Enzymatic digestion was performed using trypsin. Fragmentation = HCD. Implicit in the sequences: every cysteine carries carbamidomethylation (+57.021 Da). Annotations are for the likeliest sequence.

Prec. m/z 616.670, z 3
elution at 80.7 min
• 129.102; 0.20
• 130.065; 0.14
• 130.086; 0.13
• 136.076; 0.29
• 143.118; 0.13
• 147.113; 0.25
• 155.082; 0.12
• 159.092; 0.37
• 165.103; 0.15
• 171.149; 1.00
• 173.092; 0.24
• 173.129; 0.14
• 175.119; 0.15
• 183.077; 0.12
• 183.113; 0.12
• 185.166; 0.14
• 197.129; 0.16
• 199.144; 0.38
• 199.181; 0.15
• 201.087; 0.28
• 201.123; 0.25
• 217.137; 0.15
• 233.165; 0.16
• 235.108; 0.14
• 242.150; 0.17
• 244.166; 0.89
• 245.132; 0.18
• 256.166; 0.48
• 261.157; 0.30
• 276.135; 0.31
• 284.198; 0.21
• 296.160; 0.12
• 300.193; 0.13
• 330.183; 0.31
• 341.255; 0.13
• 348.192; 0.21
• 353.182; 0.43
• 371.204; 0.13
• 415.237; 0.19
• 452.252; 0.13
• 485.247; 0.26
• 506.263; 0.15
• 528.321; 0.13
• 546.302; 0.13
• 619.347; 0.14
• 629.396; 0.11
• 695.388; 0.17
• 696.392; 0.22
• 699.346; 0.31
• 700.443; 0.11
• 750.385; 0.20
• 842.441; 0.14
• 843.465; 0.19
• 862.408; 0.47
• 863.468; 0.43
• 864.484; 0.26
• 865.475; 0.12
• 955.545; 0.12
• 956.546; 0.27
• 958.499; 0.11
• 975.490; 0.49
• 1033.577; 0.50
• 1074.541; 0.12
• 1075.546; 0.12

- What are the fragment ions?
  - 147.113: y1
- 371.204: y3
- 485.247: y4
- 699.346: y6
- 862.408: y7
- 975.490: y8
- 201.087: b2
- 129.102: y1-H2O
- 130.086: y1-NH3
- 183.077: b2-H2O
- 296.160: b3-H2O
- 842.441: b15-H2O++
- 173.092: a2
- 300.193: internal SLV
- 330.183: internal LFS-H2O
- 348.192: internal LFS
- 136.076: immonium Y

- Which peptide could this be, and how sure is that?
  1. EALLFSLVLYDVNHSK (confidence 0.99)